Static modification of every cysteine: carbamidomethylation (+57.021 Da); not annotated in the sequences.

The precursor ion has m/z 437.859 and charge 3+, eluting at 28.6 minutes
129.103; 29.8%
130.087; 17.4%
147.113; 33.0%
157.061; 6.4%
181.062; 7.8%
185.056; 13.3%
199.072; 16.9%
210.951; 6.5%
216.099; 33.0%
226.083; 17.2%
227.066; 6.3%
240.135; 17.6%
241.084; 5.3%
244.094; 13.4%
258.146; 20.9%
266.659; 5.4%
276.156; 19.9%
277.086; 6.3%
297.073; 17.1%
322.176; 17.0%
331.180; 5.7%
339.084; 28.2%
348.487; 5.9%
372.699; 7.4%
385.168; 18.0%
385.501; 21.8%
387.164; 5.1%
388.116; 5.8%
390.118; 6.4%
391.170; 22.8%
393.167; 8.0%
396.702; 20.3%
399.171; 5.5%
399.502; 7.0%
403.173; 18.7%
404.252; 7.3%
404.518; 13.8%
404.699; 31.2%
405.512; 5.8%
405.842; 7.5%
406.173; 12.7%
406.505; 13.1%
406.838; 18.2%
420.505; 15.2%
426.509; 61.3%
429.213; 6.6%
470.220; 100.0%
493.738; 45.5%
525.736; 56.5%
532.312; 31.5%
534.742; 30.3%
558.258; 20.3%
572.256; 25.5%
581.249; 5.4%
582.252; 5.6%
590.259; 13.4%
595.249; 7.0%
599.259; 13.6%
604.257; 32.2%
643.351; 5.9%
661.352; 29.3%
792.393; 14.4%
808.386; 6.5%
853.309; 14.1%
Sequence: NEEM(+15.99)MEQKEK
Probability correct: 55%
Could also be: NEEMM(+15.99)EQKEK 40%
The fragments leave the site open.
Protein match: Guanylate-binding protein 2 (GBP2, P32456)
Residues: 511-520
Species: Homo sapiens
Observed mass: 1310.555 Da
Peak labels (best match):
129.103 y(1)-H2O
130.087 y(1)-NH3
147.113 y(1)
216.099 a(2)
226.083 b(2)-H2O
227.066 b(2)-NH3
244.094 b(2)
258.146 y(2)-H2O
266.659 y(4)^2+
276.156 y(2)
277.086 internal-EM(+15.99)
322.176 y(5)-H2O^2+
331.180 y(5)^2+
396.702 y(6)^2+
404.252 y(3)
470.220 y(7)^2+
525.736 y(8)-H2O^2+
532.312 y(4)
534.742 y(8)^2+
590.259 y(9)-H2O^2+
599.259 y(9)^2+
643.351 y(5)-H2O
661.352 y(5)
792.393 y(6)

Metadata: Organism of origin: Homo sapiens. The protease here was trypsin. Ion dissociation was performed by HCD.